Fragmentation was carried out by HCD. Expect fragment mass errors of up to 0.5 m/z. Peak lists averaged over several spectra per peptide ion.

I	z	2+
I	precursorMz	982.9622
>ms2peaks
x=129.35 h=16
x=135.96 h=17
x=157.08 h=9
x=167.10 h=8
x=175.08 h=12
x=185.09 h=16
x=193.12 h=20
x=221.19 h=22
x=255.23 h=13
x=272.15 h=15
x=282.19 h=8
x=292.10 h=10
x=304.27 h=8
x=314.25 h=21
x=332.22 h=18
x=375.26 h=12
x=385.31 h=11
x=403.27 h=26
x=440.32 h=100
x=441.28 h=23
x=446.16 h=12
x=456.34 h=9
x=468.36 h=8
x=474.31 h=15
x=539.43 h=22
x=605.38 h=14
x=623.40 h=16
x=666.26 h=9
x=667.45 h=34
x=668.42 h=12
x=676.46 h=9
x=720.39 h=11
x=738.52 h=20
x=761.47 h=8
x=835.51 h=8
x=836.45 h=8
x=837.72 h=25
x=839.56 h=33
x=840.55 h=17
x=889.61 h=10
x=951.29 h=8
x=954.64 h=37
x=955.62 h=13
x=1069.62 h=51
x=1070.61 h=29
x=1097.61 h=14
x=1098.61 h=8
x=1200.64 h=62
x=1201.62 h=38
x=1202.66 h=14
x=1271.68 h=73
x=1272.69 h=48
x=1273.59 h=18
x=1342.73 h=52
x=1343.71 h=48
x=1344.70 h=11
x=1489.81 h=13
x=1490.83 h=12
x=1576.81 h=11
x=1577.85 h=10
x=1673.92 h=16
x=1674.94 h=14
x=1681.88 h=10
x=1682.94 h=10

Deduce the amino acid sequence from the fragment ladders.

The neutral mass is 1963.910 Da for the 2+ precursor at m/z 982.9622.

Here is the y series, read from the C-terminus and starting from water plus a proton (19.018):
y1 175.08: +156.06 = R
y2 272.15: +97.07 = P
y4 440.32: +168.17 = tentatively A + P, order unknown
y5 539.43: +99.11 = V
y ion 667.45: +128.02 = tentatively K/Q, or A + G, order unknown
y ion 738.52: +71.07 = A
y ion 839.56: +101.04 = T
y ion 954.64: +115.08 = D
y ion 1069.62: +114.98 = D
y ion 1200.64: +131.02 = M
y ion 1271.68: +71.04 = A
y ion 1342.73: +71.05 = A
y ion 1489.81: +147.08 = F
y ion 1576.81: +87.00 = S
y ion 1673.92: +97.11 = P
From the final y ion to the full peptide (MH+): 291.00 = tentatively K/Q + Y, order unknown

b ladder as read from the N-terminus, with a proton (1.007) as the base:
b2 221.19: +220.18 = tentatively G + Y, order unknown
b3 292.10: +70.91 = A
b ion 623.40: +331.30 = an unread stretch

These steps get as far as [gap 220.18]APSFAAMDDTA[gap 128.02]V[gap 168.17]PR, leaving the gaps open.

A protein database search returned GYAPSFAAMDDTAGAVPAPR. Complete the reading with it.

Gap 220.18 -> GY (220.085)
Gap 128.02 -> GA (128.059)
Gap 168.17 -> PA (168.090)
Total: 1963.910 Da calculated, 1963.910 Da from the precursor.

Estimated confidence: 99%
Ions assigned: y1 at 175.08, a2 at 193.12, b2 at 221.19, y2-NH3 at 255.23, y2 at 272.15, b3 at 292.10, y4 at 440.32, y4 isotope at 441.28, y5 at 539.43, b6-H2O at 605.38, b6 at 623.40, y7 at 667.45, y7 isotope at 668.42, b7-H2O at 676.46, y8 at 738.52, y17^2+ at 837.72, y9 at 839.56, y9 isotope at 840.55, y10 at 954.64, y10 isotope at 955.62, y11 at 1069.62, y11 isotope at 1070.61, y12 at 1200.64, y12 isotope at 1201.62, y13 at 1271.68, y13 isotope at 1272.69, y14 at 1342.73, y14 isotope at 1343.71, y15 at 1489.81, y15 isotope at 1490.83, y16 at 1576.81, y16 isotope at 1577.85, y17 at 1673.92, y17 isotope at 1674.94